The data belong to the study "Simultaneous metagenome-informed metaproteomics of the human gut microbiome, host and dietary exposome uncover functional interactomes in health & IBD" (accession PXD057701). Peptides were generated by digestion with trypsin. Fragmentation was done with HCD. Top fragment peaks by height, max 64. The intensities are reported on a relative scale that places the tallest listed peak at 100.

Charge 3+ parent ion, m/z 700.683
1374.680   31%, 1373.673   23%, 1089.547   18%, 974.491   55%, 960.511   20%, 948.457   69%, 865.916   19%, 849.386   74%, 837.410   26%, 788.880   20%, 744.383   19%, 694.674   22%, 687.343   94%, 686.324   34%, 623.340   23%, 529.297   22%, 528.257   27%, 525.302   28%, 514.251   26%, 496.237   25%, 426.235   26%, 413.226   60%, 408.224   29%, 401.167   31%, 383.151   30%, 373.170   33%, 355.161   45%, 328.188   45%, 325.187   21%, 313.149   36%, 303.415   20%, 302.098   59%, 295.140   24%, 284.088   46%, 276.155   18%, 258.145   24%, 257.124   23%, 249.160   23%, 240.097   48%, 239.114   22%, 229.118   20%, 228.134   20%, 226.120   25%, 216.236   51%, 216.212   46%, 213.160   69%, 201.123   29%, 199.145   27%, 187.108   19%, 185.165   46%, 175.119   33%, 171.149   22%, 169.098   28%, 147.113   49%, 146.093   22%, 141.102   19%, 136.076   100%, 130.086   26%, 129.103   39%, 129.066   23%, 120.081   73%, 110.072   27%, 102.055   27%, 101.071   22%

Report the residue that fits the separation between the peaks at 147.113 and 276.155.
They sit 129.042 apart, and that matches glutamate (E) (residue mass 129.043).

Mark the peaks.
147.113 y1 +K, 276.155 y2 +E, 623.340 y5 +SFL, 960.511 y8 +SHL, 1089.547 y9 +E, 1374.680 y12 +GEV, 788.880 y14(2+) +N(+0.98)S, 837.410 y15(2+) +P, 865.916 y16(2+) +G, 257.124 b2 +QQ, 129.103 y1-H2O, 130.086 y1-NH3, 258.145 y2-H2O, 239.114 b2-H2O, 240.097 b2-NH3, 101.071 a1, 694.674 prec-H2O(3+), 373.170 int SGEV, 102.055 imm. E, 110.072 imm. H, 120.081 imm. F

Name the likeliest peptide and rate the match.
* QQLGPN(+0.98)SGEVESHLSFLEK - high

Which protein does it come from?
Apolipoprotein A-IV (Apoa4, P06728, Mus musculus), residues 327 to 345.

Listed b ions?
b2.

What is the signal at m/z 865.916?
It is y16(2+) at m/z 865.916: the last 16 residues (GPNSGEVESHLSFLEK), charge 2+.

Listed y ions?
y1, y2, y5, y8, y9, y12, y14, y15 and y16.